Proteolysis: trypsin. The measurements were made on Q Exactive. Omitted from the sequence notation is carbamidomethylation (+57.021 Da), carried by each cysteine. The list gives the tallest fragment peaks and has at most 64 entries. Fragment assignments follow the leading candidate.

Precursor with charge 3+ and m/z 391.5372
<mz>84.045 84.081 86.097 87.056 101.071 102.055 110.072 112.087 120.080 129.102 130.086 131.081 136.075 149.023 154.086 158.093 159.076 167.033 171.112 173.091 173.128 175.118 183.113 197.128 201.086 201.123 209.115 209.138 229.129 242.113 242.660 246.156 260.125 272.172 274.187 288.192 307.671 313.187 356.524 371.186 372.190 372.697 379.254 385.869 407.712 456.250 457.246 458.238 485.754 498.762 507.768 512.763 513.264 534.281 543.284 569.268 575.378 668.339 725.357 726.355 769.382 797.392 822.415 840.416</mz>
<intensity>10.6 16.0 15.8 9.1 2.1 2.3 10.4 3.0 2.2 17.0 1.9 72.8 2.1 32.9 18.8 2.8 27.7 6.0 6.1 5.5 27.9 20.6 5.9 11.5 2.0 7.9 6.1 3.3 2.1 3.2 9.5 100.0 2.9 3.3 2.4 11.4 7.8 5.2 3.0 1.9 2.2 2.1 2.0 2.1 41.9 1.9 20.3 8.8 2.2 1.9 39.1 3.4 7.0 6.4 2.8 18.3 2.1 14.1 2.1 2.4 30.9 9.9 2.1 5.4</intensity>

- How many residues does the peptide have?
  11 residues long.

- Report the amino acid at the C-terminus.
  That is arginine (R).

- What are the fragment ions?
  y2 (246.156); a2 (131.081); y7 2+ (407.712); y9 2+ (507.768); internal TV-CO (173.128); b2 (159.076); y1 (175.118); y8 2+ (457.246); E-H2O immonium (84.045); y7-NH3 (797.392); y4 (458.238); internal TV (201.123); y5 2+ (307.671); y10-H2O 2+ (534.281); internal VA (171.112); internal TV-H2O (183.113); internal AT (173.091); b3-H2O (242.113); R-NH3 immonium (112.087); b3 (260.125); y10 2+ (543.284); y1-NH3 (158.093); y6-NH3 (726.355); E immonium (102.055); y6 2+ (372.190); y2-NH3 (229.129); internal AE (201.086); y9-H2O 2+ (498.762)

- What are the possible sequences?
  SATVAERPDAR (confidence 99%)

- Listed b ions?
  b2 and b3.

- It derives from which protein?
  rRNA methylase (RAM_44380, A0A9R0P6M5), residues 268 to 278.

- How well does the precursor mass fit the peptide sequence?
  The deviation from the calculated m/z of 391.5388 is -4.1 ppm.

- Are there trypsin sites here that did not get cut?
  None present.